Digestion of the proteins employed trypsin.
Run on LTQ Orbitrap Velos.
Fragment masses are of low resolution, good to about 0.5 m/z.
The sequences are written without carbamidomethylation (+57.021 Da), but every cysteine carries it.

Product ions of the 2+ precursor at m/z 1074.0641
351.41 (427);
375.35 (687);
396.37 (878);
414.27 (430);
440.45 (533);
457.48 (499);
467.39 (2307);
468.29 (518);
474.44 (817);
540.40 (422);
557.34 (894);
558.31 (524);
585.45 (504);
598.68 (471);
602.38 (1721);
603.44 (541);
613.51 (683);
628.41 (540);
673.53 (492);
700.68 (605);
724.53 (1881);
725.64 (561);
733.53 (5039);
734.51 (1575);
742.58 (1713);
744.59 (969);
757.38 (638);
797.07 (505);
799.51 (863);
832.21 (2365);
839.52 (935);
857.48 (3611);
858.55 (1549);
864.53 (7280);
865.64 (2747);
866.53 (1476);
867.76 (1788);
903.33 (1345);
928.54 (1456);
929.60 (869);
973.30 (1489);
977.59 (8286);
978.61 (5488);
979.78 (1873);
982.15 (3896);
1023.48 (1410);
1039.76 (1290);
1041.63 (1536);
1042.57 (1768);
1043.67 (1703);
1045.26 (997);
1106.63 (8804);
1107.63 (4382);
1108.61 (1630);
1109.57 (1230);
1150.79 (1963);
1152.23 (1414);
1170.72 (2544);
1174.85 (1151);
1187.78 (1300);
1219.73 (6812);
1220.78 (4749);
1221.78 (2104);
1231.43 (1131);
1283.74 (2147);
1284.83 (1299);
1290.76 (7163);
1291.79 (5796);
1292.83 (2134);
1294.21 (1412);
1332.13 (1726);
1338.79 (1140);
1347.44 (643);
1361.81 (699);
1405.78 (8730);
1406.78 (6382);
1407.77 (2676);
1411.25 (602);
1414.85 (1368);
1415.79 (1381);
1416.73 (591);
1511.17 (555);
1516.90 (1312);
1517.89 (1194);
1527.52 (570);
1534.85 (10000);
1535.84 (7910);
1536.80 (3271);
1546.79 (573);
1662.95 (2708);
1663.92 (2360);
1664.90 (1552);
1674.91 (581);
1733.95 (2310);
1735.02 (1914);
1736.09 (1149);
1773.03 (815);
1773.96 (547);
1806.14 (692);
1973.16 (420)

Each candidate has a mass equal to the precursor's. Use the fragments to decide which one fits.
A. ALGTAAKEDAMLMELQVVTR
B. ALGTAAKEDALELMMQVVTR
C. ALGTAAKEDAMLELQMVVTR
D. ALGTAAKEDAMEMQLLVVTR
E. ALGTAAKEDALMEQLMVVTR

Option B. b and y ions matched to peaks: 20 for A, 29 for B, 21 for C, 21 for D and 21 for E.

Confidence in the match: 99%
Annotation:
1534.85  y13
1106.63  y9
1405.78  y12
977.59  y8
1535.84  y13 iso1
864.53  y7
1290.76  y11
1219.73  y10
1406.78  y12 iso1
1291.79  y11 iso1
978.61  y8 iso1
733.53  y6
1220.78  y10 iso1
1107.63  y9 iso1
982.15  y18^2
857.48  b9
865.64  y7 iso1
1662.95  y14
1170.72  b12
832.21  y14^2
1663.92  y14 iso1
1733.95  y15
467.39  b6-H2O
1283.74  b13
1735.02  y15 iso1
724.53  b8-H2O
867.76  y15^2
602.38  y5
742.58  b8
734.51  y6 iso1
858.55  b9 iso1
1041.63  b11
928.54  b10
1415.79  b14 iso1
1414.85  b14
903.33  y16^2
1516.90  y13-H2O
1284.83  b13 iso1
1517.89  y13-H2O iso1
839.52  b9-H2O
396.37  b5-H2O
929.60  b10 iso1
474.44  y4
1773.03  b17
375.35  y3
613.51  b7
725.64  b8-H2O iso1
1773.96  b17 iso1
603.44  y5 iso1
414.27  b5
1973.16  b19